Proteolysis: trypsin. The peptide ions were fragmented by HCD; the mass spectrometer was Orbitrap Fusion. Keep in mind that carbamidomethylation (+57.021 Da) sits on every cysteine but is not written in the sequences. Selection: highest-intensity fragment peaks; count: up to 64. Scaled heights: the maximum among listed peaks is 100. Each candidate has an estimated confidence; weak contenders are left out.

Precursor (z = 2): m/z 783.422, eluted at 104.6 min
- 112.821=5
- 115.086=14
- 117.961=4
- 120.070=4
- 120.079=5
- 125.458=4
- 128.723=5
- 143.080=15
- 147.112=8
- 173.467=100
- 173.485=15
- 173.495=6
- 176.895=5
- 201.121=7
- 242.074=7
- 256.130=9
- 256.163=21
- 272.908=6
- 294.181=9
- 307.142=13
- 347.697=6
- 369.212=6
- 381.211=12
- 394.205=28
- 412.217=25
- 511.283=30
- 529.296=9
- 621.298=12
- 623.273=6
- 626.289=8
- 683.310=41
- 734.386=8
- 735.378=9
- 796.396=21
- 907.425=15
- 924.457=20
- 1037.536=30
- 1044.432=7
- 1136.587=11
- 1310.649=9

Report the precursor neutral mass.
1564.829 Da [(m/z − 1.00728) × 2].

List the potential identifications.
[Carbamyl]-VISSVLQLGNMSFK
Conf.: 0.90
Other contenders: none in contention

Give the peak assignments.
a1: 115.086
imm. F: 120.079
b1: 143.080
y1: 147.112
int IS: 201.121
b2: 256.163
y2: 294.181
y3: 381.211
b4-H2O: 412.217
b5-H2O: 511.283
b5: 529.296
y5: 626.289
y6: 683.310
y7: 796.396
y8-NH3: 907.425
y8: 924.457
y9: 1037.536
y12: 1310.649

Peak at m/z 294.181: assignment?
What appears at m/z 294.181 is y2, namely the last 2 residues (FK), charge 1+.